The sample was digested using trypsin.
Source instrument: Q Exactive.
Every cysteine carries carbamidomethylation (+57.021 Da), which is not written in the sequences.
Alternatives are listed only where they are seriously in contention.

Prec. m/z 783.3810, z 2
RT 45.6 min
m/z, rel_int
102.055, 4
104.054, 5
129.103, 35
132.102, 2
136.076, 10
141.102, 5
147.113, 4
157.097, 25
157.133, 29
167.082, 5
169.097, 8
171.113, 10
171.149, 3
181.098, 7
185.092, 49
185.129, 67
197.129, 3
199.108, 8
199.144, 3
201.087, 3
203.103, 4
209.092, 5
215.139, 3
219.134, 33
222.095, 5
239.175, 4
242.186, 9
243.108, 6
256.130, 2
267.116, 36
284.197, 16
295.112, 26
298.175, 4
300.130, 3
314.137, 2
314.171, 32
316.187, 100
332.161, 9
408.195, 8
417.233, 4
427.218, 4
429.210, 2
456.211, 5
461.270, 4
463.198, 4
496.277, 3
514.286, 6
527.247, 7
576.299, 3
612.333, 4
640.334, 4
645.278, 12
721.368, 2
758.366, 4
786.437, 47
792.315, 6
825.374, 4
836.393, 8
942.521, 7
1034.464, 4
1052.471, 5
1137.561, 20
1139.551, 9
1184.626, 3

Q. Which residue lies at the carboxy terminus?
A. Leucine or isoleucine (L/I).

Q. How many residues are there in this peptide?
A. Its length is 14 residues.

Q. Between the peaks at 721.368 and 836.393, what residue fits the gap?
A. Between the peaks lies a gap of 115.025, matching aspartate (D), for which the residue mass is 115.027.

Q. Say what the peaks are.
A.
132.102 → y1 +L
219.134 → y2 +S
316.187 → y3 +P
417.233 → y4 +T
514.286 → y5 +P
295.112 → b2 +MY
408.195 → b3 +L
721.368 → b6 +KGQ
836.393 → b7 +D
1052.471 → b9 +SE
298.175 → y3-H2O
496.277 → y5-H2O
1034.464 → b9-H2O
267.116 → a2
314.137 → int SEP
429.210 → int KGQD
102.055 → immonium E
104.054 → immonium M
136.076 → immonium Y

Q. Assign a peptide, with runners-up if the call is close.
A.
- MYLKGQDSEPTPSL	99%
Apparently also in the isolation window: LAEIPAYMVDDAKK (2+, m/z 782.41): y1 147.113, b2 185.129, b3 314.171, y4 461.270, y5 576.299, y10 1137.561